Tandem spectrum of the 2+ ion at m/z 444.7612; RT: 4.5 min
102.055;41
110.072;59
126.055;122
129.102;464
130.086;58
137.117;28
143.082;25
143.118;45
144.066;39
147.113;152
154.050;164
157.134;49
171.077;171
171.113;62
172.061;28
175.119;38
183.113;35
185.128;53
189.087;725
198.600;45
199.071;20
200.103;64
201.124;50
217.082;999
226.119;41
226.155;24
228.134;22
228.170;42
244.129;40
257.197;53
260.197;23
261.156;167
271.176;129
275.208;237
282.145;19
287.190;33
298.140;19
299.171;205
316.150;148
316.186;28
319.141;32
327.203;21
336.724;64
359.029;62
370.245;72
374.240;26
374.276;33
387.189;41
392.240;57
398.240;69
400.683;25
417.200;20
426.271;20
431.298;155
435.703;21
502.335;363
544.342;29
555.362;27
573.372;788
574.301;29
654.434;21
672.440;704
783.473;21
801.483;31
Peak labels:
y1 +K 147.113
y2 +K 275.208
y3 +V 374.276
y4 +G 431.298
y5 +A 502.335
y6 +A 573.372
y6^2 287.190
y7 +V 672.440
y7^2 336.724
y8 +E 801.483
b2 +SE 217.082
b3 +V 316.150
b4 +A 387.189
y1-18 129.102
y1-17 130.086
y2-18 257.197
y8-18 783.473
y8-18^2 392.240
b2-18 199.071
b3-18 298.140
a2 189.087
internal AA 143.082
internal VA-28 143.118
internal VA 171.113
internal AAG 200.103
internal AGV 228.134
internal VK 228.170
internal VAAG 299.171
imm(E) 102.055
Best candidate: SEVAAGVKK (99%)
Calculated monoisotopic mass: 887.5076 Da
Matched intensity: 76%
Bond coverage: 8 of 8
Protein match: Exosome complex component 10 (EXOSC10, Q01780)
Protein positions: 584-592
Protein's organism: Homo sapiens
Measured neutral mass: 887.508 Da
Order not shown by the fragments: none

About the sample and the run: This one is from Homo sapiens. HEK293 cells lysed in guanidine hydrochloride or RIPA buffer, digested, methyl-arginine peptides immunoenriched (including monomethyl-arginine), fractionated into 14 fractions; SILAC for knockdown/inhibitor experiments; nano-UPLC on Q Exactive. The protease used was trypsin. The technique used to fragment the peptides was HCD.